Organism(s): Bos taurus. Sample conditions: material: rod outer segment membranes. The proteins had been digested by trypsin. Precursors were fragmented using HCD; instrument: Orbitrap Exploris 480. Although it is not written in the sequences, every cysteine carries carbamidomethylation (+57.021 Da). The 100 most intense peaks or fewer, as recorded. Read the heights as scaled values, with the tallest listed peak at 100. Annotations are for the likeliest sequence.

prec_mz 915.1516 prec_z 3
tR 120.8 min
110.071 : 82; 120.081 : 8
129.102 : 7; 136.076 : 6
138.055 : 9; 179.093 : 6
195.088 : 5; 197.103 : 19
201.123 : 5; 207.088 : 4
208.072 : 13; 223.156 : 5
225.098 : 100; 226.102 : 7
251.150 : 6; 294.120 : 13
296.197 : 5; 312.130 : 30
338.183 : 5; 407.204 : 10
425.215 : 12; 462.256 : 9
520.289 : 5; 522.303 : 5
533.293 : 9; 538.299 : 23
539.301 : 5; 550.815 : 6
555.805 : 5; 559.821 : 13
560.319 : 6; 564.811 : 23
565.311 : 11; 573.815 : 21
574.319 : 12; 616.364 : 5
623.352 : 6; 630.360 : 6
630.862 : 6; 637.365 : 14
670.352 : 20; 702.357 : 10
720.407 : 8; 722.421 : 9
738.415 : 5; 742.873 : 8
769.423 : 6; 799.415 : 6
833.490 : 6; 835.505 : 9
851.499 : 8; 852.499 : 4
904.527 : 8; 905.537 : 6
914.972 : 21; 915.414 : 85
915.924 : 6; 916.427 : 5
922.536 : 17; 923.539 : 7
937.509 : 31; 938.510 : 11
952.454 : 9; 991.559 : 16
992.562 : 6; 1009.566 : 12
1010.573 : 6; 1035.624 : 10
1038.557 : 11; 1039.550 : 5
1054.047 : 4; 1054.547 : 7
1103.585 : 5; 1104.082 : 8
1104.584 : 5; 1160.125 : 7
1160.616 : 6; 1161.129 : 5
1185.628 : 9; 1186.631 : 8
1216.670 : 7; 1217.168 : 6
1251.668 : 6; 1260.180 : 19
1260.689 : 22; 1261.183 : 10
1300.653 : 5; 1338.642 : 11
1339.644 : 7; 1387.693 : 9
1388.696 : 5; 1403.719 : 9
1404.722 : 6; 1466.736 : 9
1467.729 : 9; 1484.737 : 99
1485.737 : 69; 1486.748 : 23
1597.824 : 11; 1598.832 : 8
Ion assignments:
  462.256 y4
  533.293 y5
  670.352 y6
  769.423 y7
  937.509 y9
  1038.557 y10
  1185.628 y11
  1300.653 y12
  1387.693 y13
  1484.737 y14
  742.873 y14^2
  1597.824 y15
  799.415 y15^2
  1054.047 y20^2
  1103.585 y21^2
  1160.125 y22^2
  1216.670 y23^2
  1260.180 y24^2
  225.098 b2
  312.130 b3
  425.215 b4
  538.299 b5
  637.365 b6
  738.415 b7
  851.499 b8
  922.536 b9
  1009.566 b10
  573.815 b11^2
  630.360 b12^2
  129.102 y1-H2O
  1466.736 y14-H2O
  1251.668 y24-NH3^2
  207.088 b2-H2O
  294.120 b3-H2O
  407.204 b4-H2O
  520.289 b5-H2O
  720.407 b7-H2O
  833.490 b8-H2O
  904.527 b9-H2O
  991.559 b10-H2O
  564.811 b11-H2O^2
  197.103 a2
  201.123 int SL
  223.156 int HL-CO
  251.150 int HL
  338.183 int HSL
  110.071 immonium H
  120.081 immonium F
  226.102 b2+i
  539.301 b5+i
  565.311 b11-H2O^2+i
  574.319 b11^2+i
  630.862 b12^2+i
  852.499 b8+i
  905.537 b9-H2O+i
  923.539 b9+i
  938.510 y9+i
  992.562 b10-H2O+i
  1010.573 b10+i
  1054.547 y20^2+i
  1104.082 y21^2+i
  1104.584 y21^2+2i
  1186.631 y11+i
  1217.168 y23^2+i
  1260.689 y24^2+i
  1261.183 y24^2+2i
  1388.696 y13+i
  1467.729 y14-H2O+i
  1485.737 y14+i
  1486.748 y14+2i
  1598.832 y15+i
First choice: SHSLLVTLASHLPSDFTPAVHASLDK
Confidence: 0.99
Lower-ranked matches: nothing close
Molecular formula: C123H195N33O38
Theoretical neutral mass: 2742.4341 Da
Precursor error: -0.4 ppm
Backbone bonds with an ion: 20 of 25
Measured neutral mass: 2742.433 Da
Peptide ends: one end was not made by the enzyme
Order not fixed by the main ion series: S1-H2, P18-A19, S23-K26